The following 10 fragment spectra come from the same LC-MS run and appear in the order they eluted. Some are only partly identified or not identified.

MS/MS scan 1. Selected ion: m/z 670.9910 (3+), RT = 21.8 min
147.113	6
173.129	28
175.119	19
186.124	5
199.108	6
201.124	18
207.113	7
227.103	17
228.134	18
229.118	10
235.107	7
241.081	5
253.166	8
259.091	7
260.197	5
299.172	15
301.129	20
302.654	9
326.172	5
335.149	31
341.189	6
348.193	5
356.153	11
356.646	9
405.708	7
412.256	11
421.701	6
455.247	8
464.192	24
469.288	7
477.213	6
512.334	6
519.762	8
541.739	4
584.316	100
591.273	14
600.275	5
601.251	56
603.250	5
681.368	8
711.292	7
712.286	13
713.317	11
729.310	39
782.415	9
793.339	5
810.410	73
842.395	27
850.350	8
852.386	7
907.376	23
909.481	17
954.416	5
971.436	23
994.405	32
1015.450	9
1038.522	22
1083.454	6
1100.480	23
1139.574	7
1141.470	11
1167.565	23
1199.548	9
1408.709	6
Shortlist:
1) LRAQDPEVEELQHEC[+57.0215]R with an M+2 precursor (near certain)
Mods: carbamidomethylation on C15; Formula: C82H133N27O30S; Explained intensity: 76%; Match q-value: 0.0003; Residues the ladder does not order: L1-Q4
Annotated peaks: b5 at 584.316, b7 at 810.410, y4 at 601.251, y5 at 729.310, y2 at 335.149, y6 at 842.395, y3 at 464.192, y8 at 1100.480, y7 at 971.436, b10 at 1167.565, b9 at 1038.522, y4++ at 301.129, y1 at 175.119, internal EV-CO at 201.124, b8 at 909.481, internal PE at 227.103, y9-H2O++ at 591.273, y5-NH3 at 712.286, y5-H2O++ at 356.153, internal EV at 229.118, y9 at 1199.548, y5-NH3++ at 356.646, a7 at 782.415, b6 at 681.368, b9++ at 519.762, b2-NH3 at 253.166, b8++ at 455.247, y5-H2O at 711.292, internal EE at 259.091, b7++ at 405.708, b4 at 469.288, a10 at 1139.574, internal PE-CO at 199.108, b6++ at 341.189, y8-NH3 at 1083.454, b12 at 1408.709, y7-H2O++ at 477.213, y6++ at 421.701, y7-NH3 at 954.416, internal EE-H2O at 241.081, internal PEV at 326.172, y9++ at 600.275, y8-H2O++ at 541.739

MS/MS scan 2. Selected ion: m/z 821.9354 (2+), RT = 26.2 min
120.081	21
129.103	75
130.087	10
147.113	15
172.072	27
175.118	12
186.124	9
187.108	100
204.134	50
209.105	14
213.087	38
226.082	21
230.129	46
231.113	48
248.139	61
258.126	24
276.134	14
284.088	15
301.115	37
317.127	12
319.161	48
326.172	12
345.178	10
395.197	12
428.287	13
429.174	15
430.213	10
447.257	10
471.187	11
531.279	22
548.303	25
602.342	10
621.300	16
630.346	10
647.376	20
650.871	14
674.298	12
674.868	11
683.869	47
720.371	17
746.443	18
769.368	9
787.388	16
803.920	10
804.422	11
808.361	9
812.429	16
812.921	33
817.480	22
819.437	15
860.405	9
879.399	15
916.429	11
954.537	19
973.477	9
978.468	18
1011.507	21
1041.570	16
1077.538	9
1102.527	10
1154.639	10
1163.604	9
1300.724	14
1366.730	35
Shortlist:
1) QFPDLSHAVVTKDGK with an M+1 precursor (near certain)
Mods: none; Formula: C73H116N20O23; Explained intensity: 66%; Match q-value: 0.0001; Residues the ladder does not order: Q1-F2, P3-L5
Annotated peaks: y2-NH3 at 187.108, y1-H2O at 129.103, a2 at 248.139, y2 at 204.134, y3 at 319.161, y13++ at 683.869, internal PD at 213.087, y13 at 1366.730, precursor-NH3++ at 812.921, y5 at 548.303, b2-H2O at 258.126, y8 at 817.480, y5-NH3 at 531.279, immonium F at 120.081, y6 at 647.376, y9 at 954.537, b9-NH3 at 978.468, y7 at 746.443, internal PDLSHA at 621.300, y10 at 1041.570, precursor-H2O++ at 812.429, y1 at 147.113, b8-NH3 at 879.399, internal HA at 209.105, b2 at 276.134, internal VVTK at 428.287, internal PDL at 326.172, b4-NH3 at 471.187, y13-H2O++ at 674.868, y6-NH3 at 630.346, y4 at 447.257, y1-NH3 at 130.087, internal TKD at 345.178, b10-NH3 at 1077.538, b7-NH3 at 808.361, y2-H2O at 186.124

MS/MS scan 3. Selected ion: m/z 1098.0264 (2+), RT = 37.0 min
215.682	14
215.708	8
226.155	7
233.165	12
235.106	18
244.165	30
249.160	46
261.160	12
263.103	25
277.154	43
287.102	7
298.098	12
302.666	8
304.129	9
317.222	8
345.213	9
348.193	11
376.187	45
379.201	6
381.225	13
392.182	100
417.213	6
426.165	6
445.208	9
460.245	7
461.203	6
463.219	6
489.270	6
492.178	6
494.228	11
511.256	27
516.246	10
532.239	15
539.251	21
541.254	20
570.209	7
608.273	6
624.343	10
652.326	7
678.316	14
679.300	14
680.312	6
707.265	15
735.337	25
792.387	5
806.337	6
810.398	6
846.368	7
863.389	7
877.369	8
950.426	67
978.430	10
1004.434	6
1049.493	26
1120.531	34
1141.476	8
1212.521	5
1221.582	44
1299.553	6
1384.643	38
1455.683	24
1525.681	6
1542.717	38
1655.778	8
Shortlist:
1) YLDFLSAYTAVSQGHC[+57.0215]HPK with an M+1 precursor (near certain)
Mods: carbamidomethylation on C16; Formula: C99H144N26O29S; Explained intensity: 79%; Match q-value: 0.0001; Residues the ladder does not order: Y1-L2, P18-K19
Annotated peaks: b3 at 392.182, y8 at 950.426, a2 at 249.160, internal LDF at 376.187, y11 at 1221.582, b2 at 277.154, y14 at 1542.717, y12 at 1384.643, y10 at 1120.531, y2 at 244.165, a4 at 511.256, y9 at 1049.493, internal DF at 263.103, y6 at 735.337, y13 at 1455.683, b4 at 539.251, y4 at 541.254, internal AY at 235.106, y5 at 678.316, y3 at 381.225, internal FL-CO at 233.165, internal FL at 261.160, internal HC[+57.0215] at 298.098, internal FLS at 348.193, y9-H2O++ at 516.246, a5 at 624.343, y15 at 1655.778, y2-H2O at 226.155, y7-NH3 at 846.368, b5 at 652.326, y7 at 863.389, internal GHC[+57.0215]H at 492.178, b7 at 810.398, internal DFLS at 463.219, internal LDFL at 489.270, y14-NH3 at 1525.681, b7-H2O at 792.387

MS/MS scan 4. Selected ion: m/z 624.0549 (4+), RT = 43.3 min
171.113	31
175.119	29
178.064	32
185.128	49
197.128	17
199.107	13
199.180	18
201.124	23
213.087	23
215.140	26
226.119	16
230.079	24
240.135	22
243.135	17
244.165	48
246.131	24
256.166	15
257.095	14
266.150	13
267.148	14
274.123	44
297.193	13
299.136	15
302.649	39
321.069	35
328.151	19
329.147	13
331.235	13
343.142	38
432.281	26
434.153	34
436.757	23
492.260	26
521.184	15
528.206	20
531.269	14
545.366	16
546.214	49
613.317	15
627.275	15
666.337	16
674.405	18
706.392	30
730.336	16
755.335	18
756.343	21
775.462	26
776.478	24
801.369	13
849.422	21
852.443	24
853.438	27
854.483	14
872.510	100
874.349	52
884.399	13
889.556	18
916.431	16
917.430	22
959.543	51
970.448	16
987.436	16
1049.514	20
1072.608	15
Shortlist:
1) TGSAGGDVNDIIC[+57.0215]C[+57.0215]LSPTEITALK with an M+1 precursor (very likely)
Mods: carbamidomethylation on C13 and carbamidomethylation on C14; Formula: C103H174N28O39S2; Explained intensity: 38%; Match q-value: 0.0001; Residues the ladder does not order: T1-D7, V8-D10, I12-C14, A22-K24
Annotated peaks: y8 at 872.510, b10 at 874.349, y9 at 959.543, b7 at 546.214, internal IC[+57.0215]C[+57.0215] at 434.153, y4 at 432.281, y7 at 775.462, internal GGD at 230.079, y8++ at 436.757, b7-H2O at 528.206, internal PTE at 328.151, y6 at 674.405, b11 at 987.436, y5 at 545.366, y10 at 1072.608, internal PTEITA at 613.317, b4-H2O at 299.136, internal C[+57.0215]C[+57.0215]LS at 521.184, b8-H2O at 627.275, y8-H2O at 854.483, y3 at 331.235, internal DVN at 329.147

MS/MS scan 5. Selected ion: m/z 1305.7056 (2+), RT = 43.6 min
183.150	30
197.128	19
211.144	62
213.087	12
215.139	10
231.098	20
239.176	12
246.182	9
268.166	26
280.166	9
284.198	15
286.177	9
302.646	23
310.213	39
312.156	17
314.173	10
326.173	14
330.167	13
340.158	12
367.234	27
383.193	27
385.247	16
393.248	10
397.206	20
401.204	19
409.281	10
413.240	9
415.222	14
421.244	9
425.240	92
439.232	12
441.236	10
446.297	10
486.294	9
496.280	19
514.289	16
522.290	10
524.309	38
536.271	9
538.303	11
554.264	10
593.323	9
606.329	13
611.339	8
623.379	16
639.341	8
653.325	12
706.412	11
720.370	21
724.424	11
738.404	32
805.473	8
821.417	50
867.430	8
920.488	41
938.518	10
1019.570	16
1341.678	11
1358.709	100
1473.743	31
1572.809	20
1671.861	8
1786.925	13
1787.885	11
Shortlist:
1) VALTEPLVDVVDPNQVVTNC[+57.0215]SLVK with an M+1 precursor (near certain)
Mods: carbamidomethylation on C20; Formula: C114H193N29O38S; Explained intensity: 65%; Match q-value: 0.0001; Residues the ladder does not order: V1-L3, P13-Q15, S21-L22, V23-K24
Annotated peaks: y12 at 1358.709, internal PLVD at 425.240, y7 at 821.417, y8 at 920.488, internal PLV at 310.213, internal PLVDV at 524.309, y13 at 1473.743, b4-H2O at 367.234, internal ALT-H2O at 268.166, y6 at 720.370, y14 at 1572.809, b5-H2O at 496.280, internal VDP at 312.156, b4 at 385.247, b5 at 514.289, y9 at 1019.570, internal PLVDVV at 623.379, b3 at 284.198, internal ALTE at 415.222, y5 at 606.329, y16 at 1786.925, internal PNQV at 439.232, b7 at 724.424, internal PNQVV at 538.303, y12-NH3 at 1341.678, b7-H2O at 706.412, internal VDV at 314.173, b9 at 938.518, internal LTEP at 441.236, y4 at 446.297, internal ALT at 286.177, a5 at 486.294, y2 at 246.182, internal VDVV at 413.240, b6-H2O at 593.323, b8-H2O at 805.473, y15 at 1671.861, b6 at 611.339

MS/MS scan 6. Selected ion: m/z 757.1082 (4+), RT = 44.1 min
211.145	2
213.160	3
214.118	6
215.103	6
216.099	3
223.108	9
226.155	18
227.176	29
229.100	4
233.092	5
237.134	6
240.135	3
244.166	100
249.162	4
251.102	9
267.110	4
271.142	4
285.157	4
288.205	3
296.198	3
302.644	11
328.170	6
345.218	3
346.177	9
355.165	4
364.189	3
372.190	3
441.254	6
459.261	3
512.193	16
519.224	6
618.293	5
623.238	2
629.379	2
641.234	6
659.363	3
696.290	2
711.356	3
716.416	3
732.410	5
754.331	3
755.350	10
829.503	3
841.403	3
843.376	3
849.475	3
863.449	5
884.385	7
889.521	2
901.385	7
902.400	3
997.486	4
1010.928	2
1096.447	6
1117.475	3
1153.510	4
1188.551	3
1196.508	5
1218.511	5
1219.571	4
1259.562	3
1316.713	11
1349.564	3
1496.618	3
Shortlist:
1) LLYSLGNIC[+57.0215]NHFMTTDFLEHVC[+57.0215]DPK with an M+1 precursor (very likely)
Mods: carbamidomethylation on C9 and carbamidomethylation on C22; Formula: C134H202N34O40S3; Explained intensity: 49%; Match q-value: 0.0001; Residues the ladder does not order: Y3-T15, D16-F17, L18-E19, C22-D23, P24-K25
Annotated peaks: y2 at 244.166, b2 at 227.176, y2-H2O at 226.155, internal HVC[+57.0215]D at 512.193, y6 at 755.350, internal LYS-H2O at 346.177, y4 at 519.224, y5 at 618.293, internal LGN at 285.157, y8 at 997.486, internal SLGN at 372.190, b4-H2O at 459.261, internal LYS at 364.189, y10 at 1259.562

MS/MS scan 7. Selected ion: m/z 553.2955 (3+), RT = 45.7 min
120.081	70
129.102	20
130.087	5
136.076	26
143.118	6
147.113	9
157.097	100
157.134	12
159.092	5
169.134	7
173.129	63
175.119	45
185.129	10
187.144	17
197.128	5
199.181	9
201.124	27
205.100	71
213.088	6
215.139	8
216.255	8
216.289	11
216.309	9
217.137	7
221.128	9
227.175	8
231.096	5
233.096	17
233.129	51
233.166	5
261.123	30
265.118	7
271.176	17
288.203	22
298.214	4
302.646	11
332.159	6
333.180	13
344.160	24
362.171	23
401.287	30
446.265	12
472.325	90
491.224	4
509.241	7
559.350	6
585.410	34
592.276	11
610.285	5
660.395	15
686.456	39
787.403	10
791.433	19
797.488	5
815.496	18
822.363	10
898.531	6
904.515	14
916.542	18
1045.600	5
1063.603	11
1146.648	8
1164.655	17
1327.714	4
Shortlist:
1) TMPYTFTETLAILR with an M+1 precursor (near certain)
Mods: none; Formula: C76H121N17O22S; Explained intensity: 65%; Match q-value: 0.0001; Residues the ladder does not order: T1-M2
Annotated peaks: y4 at 472.325, a2 at 205.100, immonium F at 120.081, internal PY-CO at 233.129, y1 at 175.119, y6 at 686.456, y5 at 585.410, internal PY at 261.123, y3 at 401.287, immonium Y at 136.076, internal PYT-H2O at 344.160, internal PYT at 362.171, y2 at 288.203, y7 at 815.496, y8 at 916.542, b2 at 233.096, internal TL-CO at 187.144, y2-NH3 at 271.176, y10 at 1164.655, internal LA-CO at 157.134, y9 at 1063.603, internal LA at 185.129, internal IL-CO at 199.181, y10-H2O at 1146.648, internal IL at 227.175, internal TL at 215.139, internal YT at 265.118, internal PYTF at 509.241, y8-H2O at 898.531, internal TE-H2O at 213.088, internal PYTFT at 610.285, y9-H2O at 1045.600, internal TE at 231.096, y7-H2O at 797.488, internal TL-H2O at 197.128, y11 at 1327.714, internal LAI at 298.214

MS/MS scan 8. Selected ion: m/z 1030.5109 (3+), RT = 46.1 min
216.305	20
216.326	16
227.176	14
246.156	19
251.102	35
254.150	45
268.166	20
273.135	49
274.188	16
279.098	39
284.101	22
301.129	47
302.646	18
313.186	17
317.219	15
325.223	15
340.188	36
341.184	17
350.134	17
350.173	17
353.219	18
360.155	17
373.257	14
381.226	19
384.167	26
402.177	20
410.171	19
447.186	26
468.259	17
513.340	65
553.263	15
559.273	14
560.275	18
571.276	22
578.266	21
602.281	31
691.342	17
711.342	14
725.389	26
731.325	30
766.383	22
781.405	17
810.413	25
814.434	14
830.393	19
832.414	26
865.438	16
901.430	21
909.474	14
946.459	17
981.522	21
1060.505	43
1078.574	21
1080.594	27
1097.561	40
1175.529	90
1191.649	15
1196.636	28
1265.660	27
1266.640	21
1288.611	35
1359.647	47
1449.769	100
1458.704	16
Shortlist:
1) NWTMGIN[+0.9840]GETGQLVDMKELGVWDPVAVK with an M+1 precursor (toss-up)
Annotated peaks: y5 at 513.340, a2 at 273.135, b2 at 301.129, b3-H2O at 384.167, b2-NH3 at 284.101, b3 at 402.177, y3 at 317.219

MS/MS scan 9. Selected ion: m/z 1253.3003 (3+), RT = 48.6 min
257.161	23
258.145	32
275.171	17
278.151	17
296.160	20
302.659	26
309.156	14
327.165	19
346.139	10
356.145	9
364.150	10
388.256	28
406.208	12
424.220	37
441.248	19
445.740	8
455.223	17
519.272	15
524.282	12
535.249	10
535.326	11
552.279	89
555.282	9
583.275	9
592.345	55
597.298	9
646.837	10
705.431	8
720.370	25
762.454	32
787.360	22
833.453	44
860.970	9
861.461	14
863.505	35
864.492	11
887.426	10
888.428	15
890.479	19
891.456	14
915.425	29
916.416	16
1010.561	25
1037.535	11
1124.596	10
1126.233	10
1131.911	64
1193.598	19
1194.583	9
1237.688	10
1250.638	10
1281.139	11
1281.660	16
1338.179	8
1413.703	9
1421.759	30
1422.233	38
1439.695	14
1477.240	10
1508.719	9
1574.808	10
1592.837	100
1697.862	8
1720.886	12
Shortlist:
1) SFEPPTQQPAIGFSSVESFKPEENLFTGIGFLQK with an M+1 precursor (long shot)
Annotated peaks: y14 at 1592.837, internal PPTQQ at 552.279, y31+++ at 1131.911, y5 at 592.345, internal PPTQ at 424.220, y8 at 863.505, y7 at 762.454, y2-NH3 at 258.145, y26++ at 1421.759, b8 at 915.425, y3 at 388.256, y9 at 1010.561, y2-H2O at 257.161, b7 at 787.360, internal PPT at 296.160, internal PTQ at 327.165, internal PPT-H2O at 278.151, y2 at 275.171, internal PTQQ at 455.223, a8 M+1 at 888.428, internal PTQ-H2O at 309.156, y4 at 535.326, y23++ at 1281.139, y14-H2O at 1574.808, a8 at 887.426, y27-NH3++ at 1477.240, b3 at 364.150, b3-H2O at 346.139, y11 at 1237.688, internal PEE at 356.145, internal PEENL at 583.275, y15++ at 860.970, y6 at 705.431

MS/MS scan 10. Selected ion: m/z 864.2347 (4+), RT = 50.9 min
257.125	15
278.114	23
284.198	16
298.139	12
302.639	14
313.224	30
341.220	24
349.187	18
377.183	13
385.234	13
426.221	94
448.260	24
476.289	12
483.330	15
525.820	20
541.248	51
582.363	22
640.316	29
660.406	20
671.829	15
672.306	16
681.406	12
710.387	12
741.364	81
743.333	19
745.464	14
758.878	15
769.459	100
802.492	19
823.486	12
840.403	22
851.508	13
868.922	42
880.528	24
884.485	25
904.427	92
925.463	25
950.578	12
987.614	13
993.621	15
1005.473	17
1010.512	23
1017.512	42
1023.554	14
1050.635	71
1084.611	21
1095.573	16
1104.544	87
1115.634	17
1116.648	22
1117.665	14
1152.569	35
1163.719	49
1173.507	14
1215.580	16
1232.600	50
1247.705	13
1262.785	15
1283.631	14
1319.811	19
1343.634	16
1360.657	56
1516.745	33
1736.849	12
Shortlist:
1) KLAPVGGSGLLGLVGLGLLGYGVQQSLYTVDGGHR with an M+2 precursor (near certain)
Mods: none; Formula: C156H255N43O45; Explained intensity: 69%; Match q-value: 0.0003; Residues the ladder does not order: K1-A3, P4-L10, G22-V23, G32-R35
Annotated peaks: y4 at 426.221, y8 at 904.427, y10 at 1104.544, y7 at 741.364, b12 at 1050.635, y12 at 1360.657, y5 at 541.248, y11 at 1232.600, b13 at 1163.719, y9 at 1017.512, y16++ at 868.922, y14 at 1516.745, b3 at 313.224, y6 at 640.316, y17++ at 925.463, internal GLLG at 341.220, b10 at 880.528, y19++ at 1010.512, internal GYG at 278.114, y15++ at 840.403, b13++ at 582.363, b15++ at 660.406, b12++ at 525.820, b15 at 1319.811, y12-NH3 at 1343.634, y21++ at 1095.573, internal GLL at 284.198, y11-NH3 at 1215.580, y12-H2O++ at 671.829, y14++ at 758.878, b11 at 993.621, b14 at 1262.785, internal QQ at 257.125, b17++ at 745.464, internal GYGV at 377.183, y16 at 1736.849

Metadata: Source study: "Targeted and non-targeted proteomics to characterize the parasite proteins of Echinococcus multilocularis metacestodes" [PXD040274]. The sample was obtained from Echinococcus multilocularis. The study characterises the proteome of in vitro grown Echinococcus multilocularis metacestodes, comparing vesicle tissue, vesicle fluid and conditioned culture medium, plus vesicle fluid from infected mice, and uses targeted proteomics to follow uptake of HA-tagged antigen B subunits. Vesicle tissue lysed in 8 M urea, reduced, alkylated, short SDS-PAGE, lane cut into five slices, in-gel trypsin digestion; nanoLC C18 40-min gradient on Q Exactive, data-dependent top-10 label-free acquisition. Experimental condition: material: metacestode vesicle tissue; method: nanoLC C18, Q Exactive, data-dependent label-free. For digestion, trypsin was used. Peptide fragmentation: HCD.